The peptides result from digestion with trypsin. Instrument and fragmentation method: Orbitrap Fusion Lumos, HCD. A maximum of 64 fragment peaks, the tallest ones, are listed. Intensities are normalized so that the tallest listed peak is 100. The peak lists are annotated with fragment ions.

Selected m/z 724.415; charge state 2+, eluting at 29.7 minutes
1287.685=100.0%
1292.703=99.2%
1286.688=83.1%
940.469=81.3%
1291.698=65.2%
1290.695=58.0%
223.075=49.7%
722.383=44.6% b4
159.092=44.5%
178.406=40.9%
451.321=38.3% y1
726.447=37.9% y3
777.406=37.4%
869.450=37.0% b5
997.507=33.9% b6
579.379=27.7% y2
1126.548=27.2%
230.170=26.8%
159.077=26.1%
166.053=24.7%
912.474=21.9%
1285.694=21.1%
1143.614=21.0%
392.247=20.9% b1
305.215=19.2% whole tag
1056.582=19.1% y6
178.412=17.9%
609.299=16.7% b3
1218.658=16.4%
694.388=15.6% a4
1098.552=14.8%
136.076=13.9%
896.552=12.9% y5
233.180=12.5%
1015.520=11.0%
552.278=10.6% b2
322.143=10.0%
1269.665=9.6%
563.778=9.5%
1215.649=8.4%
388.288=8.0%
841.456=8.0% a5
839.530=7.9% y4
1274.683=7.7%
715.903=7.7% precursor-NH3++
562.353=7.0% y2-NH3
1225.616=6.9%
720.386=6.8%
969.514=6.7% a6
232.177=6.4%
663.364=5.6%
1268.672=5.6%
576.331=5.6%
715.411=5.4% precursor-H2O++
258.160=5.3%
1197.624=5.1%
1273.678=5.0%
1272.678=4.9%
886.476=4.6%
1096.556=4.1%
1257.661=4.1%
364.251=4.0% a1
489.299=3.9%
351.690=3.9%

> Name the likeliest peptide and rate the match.
1. (tmtpro)-SC(cam)GLFQK(tmtpro) (99%)